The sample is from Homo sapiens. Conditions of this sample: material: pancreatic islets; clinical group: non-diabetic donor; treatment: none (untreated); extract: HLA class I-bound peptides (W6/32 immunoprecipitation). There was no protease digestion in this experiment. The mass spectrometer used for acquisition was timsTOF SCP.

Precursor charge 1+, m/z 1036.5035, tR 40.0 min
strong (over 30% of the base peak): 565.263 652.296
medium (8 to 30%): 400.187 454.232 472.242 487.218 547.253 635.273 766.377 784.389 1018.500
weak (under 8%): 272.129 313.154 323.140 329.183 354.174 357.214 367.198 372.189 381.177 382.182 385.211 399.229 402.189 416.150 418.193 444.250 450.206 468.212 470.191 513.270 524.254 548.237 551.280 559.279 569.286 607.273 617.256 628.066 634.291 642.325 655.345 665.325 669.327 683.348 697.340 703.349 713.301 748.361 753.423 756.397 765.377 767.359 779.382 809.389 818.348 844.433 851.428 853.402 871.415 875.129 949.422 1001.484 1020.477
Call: SPSISPNTSF (99%)
Modified residues: none | Chemical formula: C45H69N11O17 | Calculated monoisotopic mass: 1035.4873 Da | Intensity explained: 80% | Bonds covered: 7 of 9 | Protein's organism: Homo sapiens | Neutral mass: 1035.496 Da | Residues the ladder does not order: S1-S3
Marked peaks: 354.174 y3; 468.212 y4; 565.263 y5; 652.296 y6; 765.377 y7; 272.129 b3; 385.211 b4; 472.242 b5; 569.286 b6; 683.348 b7; 784.389 b8; 871.415 b9; 450.206 y4-18; 547.253 y5-18; 548.237 y5-17; 634.291 y6-18; 635.273 y6-17; 748.361 y7-17; 454.232 b5-18; 551.280 b6-18; 665.325 b7-18; 766.377 b8-18; 767.359 b8-17; 853.402 b9-18; 357.214 a4; 444.250 a5; 655.345 a7; 756.397 a8; 1018.500 p-18; 313.154 int(PNT); 400.187 int(SPNT)